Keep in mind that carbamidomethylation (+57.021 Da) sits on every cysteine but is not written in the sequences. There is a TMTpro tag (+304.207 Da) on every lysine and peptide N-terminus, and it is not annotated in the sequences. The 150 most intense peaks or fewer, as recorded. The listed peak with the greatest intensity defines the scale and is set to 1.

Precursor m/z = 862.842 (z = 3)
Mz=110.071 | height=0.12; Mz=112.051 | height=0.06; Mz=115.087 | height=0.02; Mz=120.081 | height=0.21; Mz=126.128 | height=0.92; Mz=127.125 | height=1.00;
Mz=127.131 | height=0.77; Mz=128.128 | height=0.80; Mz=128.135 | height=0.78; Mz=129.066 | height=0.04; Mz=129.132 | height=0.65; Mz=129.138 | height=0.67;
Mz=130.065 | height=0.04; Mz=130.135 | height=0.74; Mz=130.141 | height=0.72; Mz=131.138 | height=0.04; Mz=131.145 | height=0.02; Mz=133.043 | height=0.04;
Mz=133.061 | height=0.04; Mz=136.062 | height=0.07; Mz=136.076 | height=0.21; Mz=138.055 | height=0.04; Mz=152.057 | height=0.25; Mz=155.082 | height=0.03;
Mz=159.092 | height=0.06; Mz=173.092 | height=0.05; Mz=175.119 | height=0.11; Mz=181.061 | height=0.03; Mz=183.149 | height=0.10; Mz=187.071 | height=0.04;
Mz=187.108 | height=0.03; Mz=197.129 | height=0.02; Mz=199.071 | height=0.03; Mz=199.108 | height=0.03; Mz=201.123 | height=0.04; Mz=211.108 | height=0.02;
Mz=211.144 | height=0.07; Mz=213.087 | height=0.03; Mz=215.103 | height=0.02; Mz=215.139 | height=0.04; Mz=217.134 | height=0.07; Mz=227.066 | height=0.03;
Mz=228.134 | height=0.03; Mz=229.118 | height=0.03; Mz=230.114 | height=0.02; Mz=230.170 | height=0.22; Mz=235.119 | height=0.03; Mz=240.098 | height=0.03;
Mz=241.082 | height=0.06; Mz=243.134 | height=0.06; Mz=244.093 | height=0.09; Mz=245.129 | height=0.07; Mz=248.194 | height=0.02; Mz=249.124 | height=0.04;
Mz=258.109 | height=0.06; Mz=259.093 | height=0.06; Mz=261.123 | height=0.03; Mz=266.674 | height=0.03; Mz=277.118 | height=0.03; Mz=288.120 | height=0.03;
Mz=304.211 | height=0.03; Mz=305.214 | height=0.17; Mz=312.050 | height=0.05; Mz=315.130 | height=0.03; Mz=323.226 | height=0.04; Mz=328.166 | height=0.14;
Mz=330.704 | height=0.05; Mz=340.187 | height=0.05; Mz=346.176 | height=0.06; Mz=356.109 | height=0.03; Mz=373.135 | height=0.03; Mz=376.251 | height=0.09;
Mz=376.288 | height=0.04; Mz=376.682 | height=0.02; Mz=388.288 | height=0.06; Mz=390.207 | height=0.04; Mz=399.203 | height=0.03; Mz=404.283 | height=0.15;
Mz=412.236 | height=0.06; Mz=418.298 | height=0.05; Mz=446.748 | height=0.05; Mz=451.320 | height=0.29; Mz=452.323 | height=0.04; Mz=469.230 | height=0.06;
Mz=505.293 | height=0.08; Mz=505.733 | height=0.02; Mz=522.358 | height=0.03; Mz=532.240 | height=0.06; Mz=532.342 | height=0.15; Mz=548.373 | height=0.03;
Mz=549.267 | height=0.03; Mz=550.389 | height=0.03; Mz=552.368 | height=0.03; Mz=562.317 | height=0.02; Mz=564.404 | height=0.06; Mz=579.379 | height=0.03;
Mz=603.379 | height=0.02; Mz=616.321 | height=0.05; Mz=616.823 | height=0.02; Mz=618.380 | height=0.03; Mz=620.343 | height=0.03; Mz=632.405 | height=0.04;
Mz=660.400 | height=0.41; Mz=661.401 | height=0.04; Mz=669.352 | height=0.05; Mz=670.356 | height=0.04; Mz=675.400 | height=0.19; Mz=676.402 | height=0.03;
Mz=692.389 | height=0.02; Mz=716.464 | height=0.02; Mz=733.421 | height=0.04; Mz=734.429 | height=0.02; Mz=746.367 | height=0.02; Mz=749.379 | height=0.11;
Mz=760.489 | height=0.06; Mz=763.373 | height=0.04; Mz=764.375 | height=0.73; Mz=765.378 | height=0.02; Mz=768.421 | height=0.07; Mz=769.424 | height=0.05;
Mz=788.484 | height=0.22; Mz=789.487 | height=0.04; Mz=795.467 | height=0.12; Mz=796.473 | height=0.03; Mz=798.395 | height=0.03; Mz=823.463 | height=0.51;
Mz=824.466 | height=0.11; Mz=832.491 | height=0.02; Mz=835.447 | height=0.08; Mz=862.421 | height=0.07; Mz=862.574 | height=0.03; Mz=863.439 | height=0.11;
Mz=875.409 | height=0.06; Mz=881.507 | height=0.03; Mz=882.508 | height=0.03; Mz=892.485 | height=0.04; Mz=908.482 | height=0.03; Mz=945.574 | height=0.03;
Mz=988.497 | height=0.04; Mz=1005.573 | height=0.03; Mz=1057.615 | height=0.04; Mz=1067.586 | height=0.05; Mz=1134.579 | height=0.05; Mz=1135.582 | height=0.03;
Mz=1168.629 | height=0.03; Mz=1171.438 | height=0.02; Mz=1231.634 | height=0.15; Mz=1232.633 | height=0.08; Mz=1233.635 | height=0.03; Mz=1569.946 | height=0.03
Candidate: TVNCLLVGAIAIPHCVLK
Assignment confidence: fairly confident
PTMs: only the fixed ones
Formula: C104[13C]14H202N26[15N]4O29S2
Calculated monoisotopic mass: 2585.5047 Da
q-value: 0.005
Protein: Polynucleotide 5'-hydroxyl-kinase NOL9 (NOL9, Q5SY16)
Residues: 634-651
Organism: Homo sapiens
Order taken from the database: T1-L5, V7-I12, P13-H14, C15-V16
Explained peaks: y1 (451.320); y2 (564.404); y6 (1057.615); b5 (892.485); b6 (1005.573); b14(2+) (882.508); imm(H) (110.071); imm(C(cam)) (133.043); cleaved tag (305.214); tag reporter (126.128); tag reporter (127.125); tag reporter (127.131); tag reporter (128.128); tag reporter (128.135); tag reporter (129.132); tag reporter (129.138); tag reporter (130.135); tag reporter (130.141); tag reporter (131.138); tag reporter (131.145); y1 13C (452.323)

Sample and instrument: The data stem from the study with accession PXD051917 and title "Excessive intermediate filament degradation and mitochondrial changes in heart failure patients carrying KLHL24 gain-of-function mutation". The sample is from Homo sapiens. The peptides come from proteins digested with trypsin. Mass spectrometer: Orbitrap Exploris 480. Fragmentation method: HCD.